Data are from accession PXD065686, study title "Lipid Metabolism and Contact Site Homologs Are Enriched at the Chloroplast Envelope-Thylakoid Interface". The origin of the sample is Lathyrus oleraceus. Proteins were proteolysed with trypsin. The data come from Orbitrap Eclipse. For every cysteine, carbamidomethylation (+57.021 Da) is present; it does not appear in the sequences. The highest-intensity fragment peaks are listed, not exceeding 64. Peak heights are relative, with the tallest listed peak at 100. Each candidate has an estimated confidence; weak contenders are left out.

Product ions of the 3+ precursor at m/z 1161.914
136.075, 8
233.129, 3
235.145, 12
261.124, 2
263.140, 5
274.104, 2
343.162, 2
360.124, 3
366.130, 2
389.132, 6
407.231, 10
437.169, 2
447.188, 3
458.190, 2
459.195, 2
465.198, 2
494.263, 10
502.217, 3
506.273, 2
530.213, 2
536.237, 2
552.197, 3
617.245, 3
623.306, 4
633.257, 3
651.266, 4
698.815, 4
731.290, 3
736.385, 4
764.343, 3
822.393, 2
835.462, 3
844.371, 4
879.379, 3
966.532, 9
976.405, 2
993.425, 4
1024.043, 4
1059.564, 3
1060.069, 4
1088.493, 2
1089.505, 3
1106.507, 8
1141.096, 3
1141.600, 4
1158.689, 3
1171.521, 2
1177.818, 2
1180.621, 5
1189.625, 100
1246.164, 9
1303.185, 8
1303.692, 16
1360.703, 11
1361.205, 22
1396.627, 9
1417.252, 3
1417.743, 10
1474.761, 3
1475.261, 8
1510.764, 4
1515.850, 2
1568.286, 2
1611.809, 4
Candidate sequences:
#1 VYSDADLDNIPYADSETVSNRPLLVIESPYK, probability 0.99
Modified residues: none
Chemical formula: C155H239N37O54
Theoretical neutral mass: 3482.7093 Da
Backbone bonds with an ion: 19 of 30
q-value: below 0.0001
Order not fixed by the main ion series: V1-Y2, S3-D4, S15-V18, S19-R21, P22-L24, P29-K31
Peaks accounted for:
136.075, 8 = immonium Y
233.129, 3 = internal PY-CO
235.145, 12 = a2
261.124, 2 = internal PY
263.140, 5 = b2
274.104, 2 = internal SDA
343.162, 2 = internal LDN
360.124, 3 = unknown
366.130, 2 = internal YSD
389.132, 6 = internal SDAD
407.231, 10 = y3
437.169, 2 = internal YSDA
447.188, 3 = b4-H2O
458.190, 2 = internal DLDN
459.195, 2 = unknown
465.198, 2 = b4
494.263, 10 = y4
502.217, 3 = unknown
506.273, 2 = unknown
530.213, 2 = unknown
536.237, 2 = b5
552.197, 3 = unknown
617.245, 3 = unknown
623.306, 4 = y5
633.257, 3 = b6-H2O
651.266, 4 = b6
698.815, 4 = unknown
731.290, 3 = unknown
736.385, 4 = y6
764.343, 3 = b7
822.393, 2 = unknown
835.462, 3 = y7
844.371, 4 = unknown
879.379, 3 = b8
966.532, 9 = y17(2+)
976.405, 2 = b9-NH3
993.425, 4 = b9
1024.043, 4 = y18(2+)
1059.564, 3 = y19(2+)
1060.069, 4 = y19(2+) M+1
1088.493, 2 = b10-H2O
1089.505, 3 = b10-H2O M+1
1106.507, 8 = b10
1141.096, 3 = y20(2+)
1141.600, 4 = y20(2+) M+1
1158.689, 3 = y10
1171.521, 2 = unknown
1177.818, 2 = unknown
1180.621, 5 = y21-H2O(2+)
1189.625, 100 = y21(2+)
1246.164, 9 = y22(2+)
1303.185, 8 = y23(2+)
1303.692, 16 = y23(2+) M+1
1360.703, 11 = y24(2+)
1361.205, 22 = y24(2+) M+1
1396.627, 9 = unknown
1417.252, 3 = y25(2+)
1417.743, 10 = y25(2+) M+1
1474.761, 3 = y26(2+)
1475.261, 8 = y26(2+) M+1
1510.764, 4 = unknown
1515.850, 2 = y13
1568.286, 2 = unknown
1611.809, 4 = unknown